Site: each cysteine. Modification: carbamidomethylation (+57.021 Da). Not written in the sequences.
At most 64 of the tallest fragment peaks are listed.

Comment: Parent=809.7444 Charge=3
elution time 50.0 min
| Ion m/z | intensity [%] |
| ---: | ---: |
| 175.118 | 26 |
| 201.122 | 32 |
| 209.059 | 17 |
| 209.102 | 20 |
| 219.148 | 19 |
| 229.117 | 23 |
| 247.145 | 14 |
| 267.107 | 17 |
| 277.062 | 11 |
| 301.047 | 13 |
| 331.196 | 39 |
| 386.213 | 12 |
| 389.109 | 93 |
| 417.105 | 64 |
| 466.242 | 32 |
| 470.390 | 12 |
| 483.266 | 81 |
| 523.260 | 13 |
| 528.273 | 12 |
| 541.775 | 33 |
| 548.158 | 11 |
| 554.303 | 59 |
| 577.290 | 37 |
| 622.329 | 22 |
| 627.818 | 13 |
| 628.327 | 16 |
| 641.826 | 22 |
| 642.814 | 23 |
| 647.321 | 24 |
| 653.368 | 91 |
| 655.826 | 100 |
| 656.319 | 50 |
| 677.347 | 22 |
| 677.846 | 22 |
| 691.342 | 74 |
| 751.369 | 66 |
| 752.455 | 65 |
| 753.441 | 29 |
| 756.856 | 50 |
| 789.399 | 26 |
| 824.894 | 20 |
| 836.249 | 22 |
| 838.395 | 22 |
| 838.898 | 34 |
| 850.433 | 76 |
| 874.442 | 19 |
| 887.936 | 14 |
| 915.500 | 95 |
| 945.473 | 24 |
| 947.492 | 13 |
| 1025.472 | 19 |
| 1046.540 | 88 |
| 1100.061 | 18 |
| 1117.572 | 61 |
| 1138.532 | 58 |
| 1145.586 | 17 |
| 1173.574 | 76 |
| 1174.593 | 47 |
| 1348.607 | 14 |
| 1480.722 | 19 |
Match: VEPGRPDVPPEHAMYVVAPGPGR
Est. probability: 0.99
Other candidates: none in contention
Elemental formula: C108H167N31O31S
Share of listed intensity explained: 61%
Cleavages seen: 14 of 22
Peak annotations: b12^2 = 655.826 | y9 = 915.500 | y7 = 653.368 | y10 = 1046.540 | y5 = 483.266 | b11 = 1173.574 | b8 = 850.433 | b13^2 = 691.342 | b7 = 751.369 | y11 = 1117.572 | y6 = 554.303 | b14^2 = 756.856 | b15^2 iso1 = 838.898 | a2 = 201.122 | y5-NH3 = 466.242 | y1 = 175.118 | y15^2 = 789.399 | b12-NH3^2 = 647.321 | b2 = 229.117 | internal PGRPDV = 622.329 | b15^2 = 838.395 | internal HA = 209.102 | y14 = 1480.722 | y21^2 = 1100.061 | internal EH = 267.107 | a11 = 1145.586 | b16^2 = 887.936 | y12^2 = 627.818 | b9 = 947.492 | internal PGRPD = 523.260 | y4 = 386.213

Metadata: Sampled organism(s): Nitrospira moscoviensis. Sample conditions: run type: fraction series; strain: M-1; genome: NZ_CP011801.1; material: cells; medium: NOB mineral salts medium with nitrite; setting: membrane bioreactor, steady state; extract: soluble protein fraction, high pH reversed-phase fractionated; fraction: high pH fraction 4. Digest: trypsin. The instrument was Q Exactive.